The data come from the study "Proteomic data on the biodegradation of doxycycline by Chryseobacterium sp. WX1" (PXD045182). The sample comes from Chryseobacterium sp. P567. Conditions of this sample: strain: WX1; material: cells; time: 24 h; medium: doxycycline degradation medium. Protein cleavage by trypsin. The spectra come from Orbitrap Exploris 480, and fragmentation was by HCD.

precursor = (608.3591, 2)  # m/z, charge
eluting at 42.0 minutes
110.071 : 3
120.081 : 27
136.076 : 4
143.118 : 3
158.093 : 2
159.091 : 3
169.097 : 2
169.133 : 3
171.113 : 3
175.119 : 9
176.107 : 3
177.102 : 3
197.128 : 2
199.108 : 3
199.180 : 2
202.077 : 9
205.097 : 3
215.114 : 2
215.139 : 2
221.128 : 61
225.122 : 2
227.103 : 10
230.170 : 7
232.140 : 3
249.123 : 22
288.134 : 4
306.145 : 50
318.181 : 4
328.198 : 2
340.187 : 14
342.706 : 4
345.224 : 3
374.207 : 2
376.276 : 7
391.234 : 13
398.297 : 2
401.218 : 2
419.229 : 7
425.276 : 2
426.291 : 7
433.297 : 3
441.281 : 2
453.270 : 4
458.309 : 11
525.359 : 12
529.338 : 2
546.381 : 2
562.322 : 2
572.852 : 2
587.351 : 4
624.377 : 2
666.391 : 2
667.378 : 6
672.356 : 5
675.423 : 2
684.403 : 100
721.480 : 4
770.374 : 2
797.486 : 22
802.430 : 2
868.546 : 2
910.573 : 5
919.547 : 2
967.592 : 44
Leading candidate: TFGLIPELLGR - almost certain
Modified residues: none; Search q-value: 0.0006; Precursor neutral mass: 1214.704 Da; Residues the ladder does not order: T1-F2
Peak identities: immonium F at 120.081; internal GL-CO at 143.118; y1-NH3 at 158.093; internal GL at 171.113; y1 at 175.119; internal FG-CO at 177.102; internal PE-CO at 199.108; internal FG at 205.097; y2-NH3 at 215.114; a2 at 221.128; internal PE at 227.103; y2 at 232.140; b2 at 249.123; b3-H2O at 288.134; b3 at 306.145; internal FGL at 318.181; y3-NH3 at 328.198; internal IPE at 340.187; y6++ at 342.706; y3 at 345.224; a4 at 391.234; b4-H2O at 401.218; b4 at 419.229; y4-NH3 at 441.281; internal LIPE at 453.270; y4 at 458.309; y5 at 587.351; y6-H2O at 666.391; y6-NH3 at 667.378; y6 at 684.403; y7 at 797.486; y8 at 910.573; y9 at 967.592